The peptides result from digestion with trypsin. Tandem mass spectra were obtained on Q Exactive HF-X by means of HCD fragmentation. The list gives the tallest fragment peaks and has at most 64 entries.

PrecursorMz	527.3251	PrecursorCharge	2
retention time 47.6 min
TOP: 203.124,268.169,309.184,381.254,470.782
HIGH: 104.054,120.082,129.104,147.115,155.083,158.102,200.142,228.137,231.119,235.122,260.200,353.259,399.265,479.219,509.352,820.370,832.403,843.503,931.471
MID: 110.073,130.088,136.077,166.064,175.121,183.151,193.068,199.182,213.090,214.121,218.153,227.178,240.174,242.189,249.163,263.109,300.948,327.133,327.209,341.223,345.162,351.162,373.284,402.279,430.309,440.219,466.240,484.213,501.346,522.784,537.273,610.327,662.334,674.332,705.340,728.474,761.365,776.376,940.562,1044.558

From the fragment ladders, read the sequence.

Converting the precursor at m/z 527.3251 (2+) to neutral mass gives 1052.636 Da.

y series (read from the C-terminus; start 19.018, water plus a proton):
y1 147.115: +128.097 = K
y2 218.153: +71.038 = A
y4 402.279: +184.126 = possibly A + L/I (order not shown)
y5 501.346: +99.067 = V
y7 728.474: +227.128 = possibly A + R, or L/I + N, or Q + V (order not shown)
y8 843.503: +115.029 = D
y9 940.562: +97.059 = P
Interval from the last y ion to the full peptide (MH+): 113.08 = L/I

That gives LPD[227.128 Da]V[184.126 Da]AK; these steps do not settle the rest. Each L may be isoleucine.

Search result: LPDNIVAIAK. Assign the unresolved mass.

NI accounts for the 227.128 gap (calc. 227.127).
AI accounts for the 184.126 gap (calc. 184.121).
Its calculated mass is 1052.623 Da, and the precursor gives 1052.636.

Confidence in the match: 0.99
Fragment assignments: y9(2+) at 470.782, y2-18 at 200.142, y1 at 147.115, y1-18 at 129.104, y8 at 843.503, y2 at 218.153, y5 at 501.346, y9 at 940.562, y7 at 728.474, y1-17 at 130.088, b4 at 440.219, a2 at 183.151, y4 at 402.279